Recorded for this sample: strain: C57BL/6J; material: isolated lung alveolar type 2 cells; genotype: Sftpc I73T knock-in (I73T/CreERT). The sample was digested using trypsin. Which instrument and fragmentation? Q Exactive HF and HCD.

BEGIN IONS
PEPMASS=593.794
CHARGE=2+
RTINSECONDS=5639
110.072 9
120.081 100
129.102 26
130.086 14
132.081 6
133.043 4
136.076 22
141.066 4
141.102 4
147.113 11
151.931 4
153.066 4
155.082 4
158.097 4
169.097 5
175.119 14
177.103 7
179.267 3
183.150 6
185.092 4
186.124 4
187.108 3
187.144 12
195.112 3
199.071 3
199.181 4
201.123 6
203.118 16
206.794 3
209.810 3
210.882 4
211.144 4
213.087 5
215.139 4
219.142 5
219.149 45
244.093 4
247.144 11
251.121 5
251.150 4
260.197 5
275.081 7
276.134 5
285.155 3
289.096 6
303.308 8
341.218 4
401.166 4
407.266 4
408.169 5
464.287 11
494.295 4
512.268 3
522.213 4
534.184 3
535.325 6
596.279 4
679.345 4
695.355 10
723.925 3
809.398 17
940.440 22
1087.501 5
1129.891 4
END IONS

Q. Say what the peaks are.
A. y1 = 147.11; y2 = 260.20; y3 = 407.27; y4 = 464.29; y5 = 535.33; y6 = 695.36; y7 = 809.40; y8 = 940.44; y9 = 1087.50; b2 = 247.14; y1-H2O = 129.10; y1-NH3 = 130.09; a2 = 219.15; internal NC(+57.02) = 275.08; internal AGF = 276.13; internal C(+57.02)AG = 289.10; immonium F = 120.08; immonium C(cam) = 133.04

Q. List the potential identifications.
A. VFMNC(+57.02)AGFLK
Probability: 99%